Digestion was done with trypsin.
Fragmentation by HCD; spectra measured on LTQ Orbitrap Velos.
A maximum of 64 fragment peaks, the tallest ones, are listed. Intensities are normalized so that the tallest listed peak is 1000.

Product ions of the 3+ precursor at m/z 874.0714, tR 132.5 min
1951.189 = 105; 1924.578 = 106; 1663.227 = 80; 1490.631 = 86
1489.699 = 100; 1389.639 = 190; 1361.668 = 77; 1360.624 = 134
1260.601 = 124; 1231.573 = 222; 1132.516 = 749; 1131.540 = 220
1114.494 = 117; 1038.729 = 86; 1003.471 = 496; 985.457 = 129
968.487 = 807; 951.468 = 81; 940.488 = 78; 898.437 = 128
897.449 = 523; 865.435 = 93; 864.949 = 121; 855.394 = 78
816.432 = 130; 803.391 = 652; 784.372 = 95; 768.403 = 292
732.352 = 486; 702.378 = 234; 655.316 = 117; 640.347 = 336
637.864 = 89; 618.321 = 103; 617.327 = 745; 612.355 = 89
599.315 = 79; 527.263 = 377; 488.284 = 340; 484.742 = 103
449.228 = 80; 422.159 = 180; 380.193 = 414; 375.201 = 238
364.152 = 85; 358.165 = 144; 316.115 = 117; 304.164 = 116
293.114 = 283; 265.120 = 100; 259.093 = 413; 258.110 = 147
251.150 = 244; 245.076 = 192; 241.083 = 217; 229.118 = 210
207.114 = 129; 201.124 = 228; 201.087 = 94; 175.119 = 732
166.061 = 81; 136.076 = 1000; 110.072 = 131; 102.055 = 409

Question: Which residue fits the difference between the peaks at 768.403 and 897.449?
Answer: The gap equals 129.046 and corresponds to glutamate (E), which has a residue mass of 129.043.

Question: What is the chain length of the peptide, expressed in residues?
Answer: Number of residues: 22.

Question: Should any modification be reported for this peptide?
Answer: The answer is no.

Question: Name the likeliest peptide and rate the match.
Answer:
  IHEFLQEAYEEVEEAADEIAER 0.99

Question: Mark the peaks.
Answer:
175.12  y(1)
304.16  y(2)
375.20  y(3)
488.28  y(4)
617.33  y(5)
732.35  y(6)
803.39  y(7)
1003.47  y(9)
1132.52  y(10)
1231.57  y(11)
1360.62  y(12)
251.15  b(2)
380.19  b(3)
527.26  b(4)
640.35  b(5)
768.40  b(6)
897.45  b(7)
449.23  b(7) 2+
968.49  b(8)
484.74  b(8) 2+
1131.54  b(9)
1260.60  b(10)
1389.64  b(11)
599.32  y(5)-H2O
985.46  y(9)-H2O
1114.49  y(10)-H2O
951.47  b(8)-NH3
612.36  a(5)
940.49  a(8)
201.09  int. EA
201.12  int. EV-CO
229.12  int. EV
241.08  int. EE-H2O
245.08  int. DE
258.11  int. QE
259.09  int. EE
265.12  int. YE-CO
293.11  int. YE
316.12  int. ADE
364.15  int. EAY
422.16  int. YEE
102.06  imm(E)
110.07  imm(H)
136.08  imm(Y)

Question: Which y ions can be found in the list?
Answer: y1, y2, y3, y4, y5, y6, y7, y9, y10, y11 and y12.

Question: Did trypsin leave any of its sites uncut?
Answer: No.

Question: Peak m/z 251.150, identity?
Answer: m/z 251.150 is due to b(2), that is, the first 2 residues (IH), charge 1+.